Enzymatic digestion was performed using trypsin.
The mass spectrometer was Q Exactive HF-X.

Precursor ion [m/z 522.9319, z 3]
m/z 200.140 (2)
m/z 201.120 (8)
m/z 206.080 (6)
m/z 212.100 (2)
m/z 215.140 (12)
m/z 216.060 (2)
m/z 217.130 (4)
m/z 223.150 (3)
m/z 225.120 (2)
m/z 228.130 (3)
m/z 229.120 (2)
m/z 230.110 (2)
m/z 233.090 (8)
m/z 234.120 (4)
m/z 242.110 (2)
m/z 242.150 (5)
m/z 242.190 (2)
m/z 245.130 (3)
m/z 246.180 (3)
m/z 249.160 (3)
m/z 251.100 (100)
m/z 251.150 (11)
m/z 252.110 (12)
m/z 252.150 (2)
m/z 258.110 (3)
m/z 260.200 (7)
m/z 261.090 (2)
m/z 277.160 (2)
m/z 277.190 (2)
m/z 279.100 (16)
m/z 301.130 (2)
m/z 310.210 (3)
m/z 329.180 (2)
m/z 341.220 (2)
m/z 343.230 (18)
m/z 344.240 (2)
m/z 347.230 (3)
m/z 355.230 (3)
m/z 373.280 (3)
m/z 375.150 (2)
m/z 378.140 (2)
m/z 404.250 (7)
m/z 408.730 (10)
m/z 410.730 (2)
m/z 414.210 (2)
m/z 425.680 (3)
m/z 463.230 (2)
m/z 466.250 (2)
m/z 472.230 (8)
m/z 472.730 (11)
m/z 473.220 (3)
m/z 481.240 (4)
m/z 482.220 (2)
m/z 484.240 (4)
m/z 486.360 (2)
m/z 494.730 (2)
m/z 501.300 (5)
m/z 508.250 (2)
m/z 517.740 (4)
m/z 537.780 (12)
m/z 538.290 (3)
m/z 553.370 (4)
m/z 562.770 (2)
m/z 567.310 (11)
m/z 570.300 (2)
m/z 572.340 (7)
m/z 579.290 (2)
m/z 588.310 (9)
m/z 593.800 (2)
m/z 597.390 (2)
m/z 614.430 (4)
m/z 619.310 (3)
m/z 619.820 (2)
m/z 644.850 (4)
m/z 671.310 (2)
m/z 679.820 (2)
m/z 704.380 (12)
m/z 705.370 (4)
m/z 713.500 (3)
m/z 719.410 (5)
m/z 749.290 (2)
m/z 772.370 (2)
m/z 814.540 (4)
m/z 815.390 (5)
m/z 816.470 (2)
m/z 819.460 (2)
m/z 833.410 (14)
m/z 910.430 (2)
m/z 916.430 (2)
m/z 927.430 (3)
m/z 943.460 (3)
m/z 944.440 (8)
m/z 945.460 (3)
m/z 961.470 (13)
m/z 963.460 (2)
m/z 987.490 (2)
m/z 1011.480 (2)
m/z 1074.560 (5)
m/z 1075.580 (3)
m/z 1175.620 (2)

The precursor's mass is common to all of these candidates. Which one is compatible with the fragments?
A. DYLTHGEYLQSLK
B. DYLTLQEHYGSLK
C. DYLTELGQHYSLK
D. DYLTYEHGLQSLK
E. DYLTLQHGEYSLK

B

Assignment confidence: 0.99
Labelled peaks: 215.140 [int. LT]; 242.150 [int. LQ]; 251.100 [a2]; 258.110 [int. QE]; 260.200 [y2]; 261.090 [b2-H2O]; 279.100 [b2]; 301.130 [int. HY]; 347.230 [y3]; 404.250 [y4]; 472.230 [y8-H2O++]; 472.730 [y8-NH3++]; 481.240 [y8++]; 508.250 [int. LQEH]; 537.780 [y9++]; 567.310 [y5]; 579.290 [y10-H2O++]; 588.310 [y10++]; 644.850 [y11++]; 704.380 [y6]; 815.390 [y7-H2O]; 833.410 [y7]; 943.460 [y8-H2O]; 944.440 [y8-NH3]; 961.470 [y8]; 1074.560 [y9]; 1175.620 [y10]